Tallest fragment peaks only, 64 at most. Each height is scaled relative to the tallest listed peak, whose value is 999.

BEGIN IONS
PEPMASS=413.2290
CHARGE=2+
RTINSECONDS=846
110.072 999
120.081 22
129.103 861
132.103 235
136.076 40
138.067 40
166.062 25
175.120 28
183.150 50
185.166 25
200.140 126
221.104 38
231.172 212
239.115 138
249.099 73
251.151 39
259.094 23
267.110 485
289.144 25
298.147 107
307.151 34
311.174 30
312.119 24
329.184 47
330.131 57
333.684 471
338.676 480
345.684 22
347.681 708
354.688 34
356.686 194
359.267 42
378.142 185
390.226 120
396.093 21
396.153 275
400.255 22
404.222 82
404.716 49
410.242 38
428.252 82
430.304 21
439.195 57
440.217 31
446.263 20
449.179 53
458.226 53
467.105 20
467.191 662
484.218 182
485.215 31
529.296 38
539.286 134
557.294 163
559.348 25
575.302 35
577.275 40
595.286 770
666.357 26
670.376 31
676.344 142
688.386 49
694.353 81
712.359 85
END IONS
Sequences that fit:
- HEEAKVL | 99%
Mods: none
Formula: C36H60N10O12
Calculated monoisotopic mass: 824.4392 Da
Explained intensity: 69%
Cleavages seen: 6 of 6
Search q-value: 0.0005
Organism: Acididesulfobacillus acetoxydans
Termini: one end was not made by the enzyme
Fragment matches: immonium H 110.072, b5 595.286, b6²⁺ 347.681, b4 467.191, b2 267.110, b6-H2O²⁺ 338.676, b3 396.153, y1 132.103, y2 231.172, b3-H2O 378.142, b6-H2O 676.344, a2 239.115, int(AK) 200.140, b5²⁺ 298.147, int(EAKV) 428.252, parent-H2O²⁺ 404.222, b6 694.353, b2-H2O 249.099, a4 439.195, int(EEA) 330.131, int(EEAK) 458.226, b4-H2O 449.179, y6 688.386, parent-NH3²⁺ 404.716, int(EAK) 329.184, y3 359.267, b5-H2O 577.275, y6-H2O 670.376, int(EAK-H2O) 311.174, a6 666.357, y5 559.348, b5-H2O²⁺ 289.144, int(EEA-H2O) 312.119, int(EE) 259.094, y4 430.304

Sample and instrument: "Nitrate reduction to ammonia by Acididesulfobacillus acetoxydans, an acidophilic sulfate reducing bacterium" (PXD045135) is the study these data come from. Taxon: Acididesulfobacillus acetoxydans. Peptides were produced with trypsin as the protease. Acquisition: HCD on Orbitrap Exploris 480.